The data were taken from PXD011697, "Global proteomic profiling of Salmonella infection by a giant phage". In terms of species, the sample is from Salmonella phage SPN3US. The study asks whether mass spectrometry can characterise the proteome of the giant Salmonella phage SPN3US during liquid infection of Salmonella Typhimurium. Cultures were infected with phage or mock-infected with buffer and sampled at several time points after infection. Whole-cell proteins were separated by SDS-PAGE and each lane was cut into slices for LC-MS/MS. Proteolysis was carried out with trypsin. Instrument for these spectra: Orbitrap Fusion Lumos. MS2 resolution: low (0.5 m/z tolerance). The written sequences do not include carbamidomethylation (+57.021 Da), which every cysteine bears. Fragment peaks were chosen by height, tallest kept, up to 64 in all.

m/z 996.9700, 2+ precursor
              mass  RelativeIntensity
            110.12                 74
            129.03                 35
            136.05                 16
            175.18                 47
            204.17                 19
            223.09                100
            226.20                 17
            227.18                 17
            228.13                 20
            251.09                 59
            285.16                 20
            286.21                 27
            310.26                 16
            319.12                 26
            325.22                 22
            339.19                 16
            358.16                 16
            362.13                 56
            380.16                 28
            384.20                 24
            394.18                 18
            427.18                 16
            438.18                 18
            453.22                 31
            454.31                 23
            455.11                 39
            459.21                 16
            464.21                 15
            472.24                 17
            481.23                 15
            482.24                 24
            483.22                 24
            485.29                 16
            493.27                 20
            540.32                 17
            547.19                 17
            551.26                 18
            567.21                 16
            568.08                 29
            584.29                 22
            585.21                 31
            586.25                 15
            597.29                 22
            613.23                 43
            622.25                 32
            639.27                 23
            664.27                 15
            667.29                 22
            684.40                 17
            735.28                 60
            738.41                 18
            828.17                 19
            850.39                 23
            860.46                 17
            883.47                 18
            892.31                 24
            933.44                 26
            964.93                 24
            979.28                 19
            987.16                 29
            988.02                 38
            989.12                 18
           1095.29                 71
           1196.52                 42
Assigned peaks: y1-H2O at 129.03 | Imm-Y at 136.05 | y2 at 204.17 | y3 at 319.12 | b4 at 358.16 | b5-NH3 at 455.11 | y4-H2O at 464.21 | b5 at 472.24 | y4 at 482.24 | b6-H2O at 567.21 | b6 at 585.21 | b6 isotope at 586.25 | y5 at 613.23 | b7-NH3 at 667.29 | b7 at 684.40 | y8 at 883.47 | prec-H2O++ at 988.02 | y10 at 1095.29 | y11 at 1196.52
ID: GENGNLVITPDGNVMYN[+0.9840]GK (98%)
Modifications: deamidation on N17
Formula: C84H133N23O31S
Precursor mass error: -0.2 ppm
Matched intensity: 30%
Bonds covered: 11 of 18
Measured neutral mass: 1991.925 Da
Residues the ladder does not order: G1-G4, P10-D11, G12-V14, G18-K19